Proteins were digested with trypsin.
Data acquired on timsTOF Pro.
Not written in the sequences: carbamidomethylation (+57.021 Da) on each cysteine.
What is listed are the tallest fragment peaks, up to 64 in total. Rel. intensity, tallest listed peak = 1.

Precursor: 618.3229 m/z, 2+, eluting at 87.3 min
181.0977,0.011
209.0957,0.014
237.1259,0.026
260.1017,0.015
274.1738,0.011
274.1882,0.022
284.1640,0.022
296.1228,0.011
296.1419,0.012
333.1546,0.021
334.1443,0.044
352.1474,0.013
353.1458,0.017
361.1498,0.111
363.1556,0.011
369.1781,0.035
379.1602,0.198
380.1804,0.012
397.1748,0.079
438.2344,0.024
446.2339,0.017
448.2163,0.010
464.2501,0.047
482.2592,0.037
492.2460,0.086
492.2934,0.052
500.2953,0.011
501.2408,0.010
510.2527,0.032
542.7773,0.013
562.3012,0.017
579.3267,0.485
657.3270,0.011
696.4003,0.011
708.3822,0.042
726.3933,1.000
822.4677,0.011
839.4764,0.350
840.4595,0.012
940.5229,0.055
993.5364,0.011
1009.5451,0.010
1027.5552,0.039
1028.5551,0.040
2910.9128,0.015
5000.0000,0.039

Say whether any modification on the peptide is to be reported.
Yes, modified as follows: cyclisation to pyroglutamate on the N-terminus.

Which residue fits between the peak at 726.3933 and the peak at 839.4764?
The step is 113.0831; leucine or isoleucine (L/I) has residue mass 113.0841 and matches it.

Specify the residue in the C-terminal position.
R (arginine).

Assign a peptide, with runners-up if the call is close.
[-17.0265]-QPSTLFSFAVR (high, 99%)

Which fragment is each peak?
274.1882 is y2, 492.2934 is y4, 579.3267 is y5, 726.3933 is y6, 839.4764 is y7, 940.5229 is y8, 1027.5552 is y9, 209.0957 is b2, 296.1228 is b3, 397.1748 is b4, 510.2527 is b5, 657.3270 is b6, 562.3012 is y5-NH3, 708.3822 is y6-H2O, 1009.5451 is y9-H2O, 379.1602 is b4-H2O, 492.2460 is b5-H2O, 181.0977 is a2, 369.1781 is a4, 482.2592 is a5, 1028.5551 is y9 isotope

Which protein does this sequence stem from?
Clathrin heavy chain (JYZ213_LOCUS30814, A0A815BPR2, Adineta steineri), residues 211 to 221 (not unique: other genes encoding it, 3).

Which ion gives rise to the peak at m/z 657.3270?
The annotation at m/z 657.3270 is b6, which stands for the first 6 residues (QPSTLF), charge 1+.

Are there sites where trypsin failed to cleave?
The peptide contains none.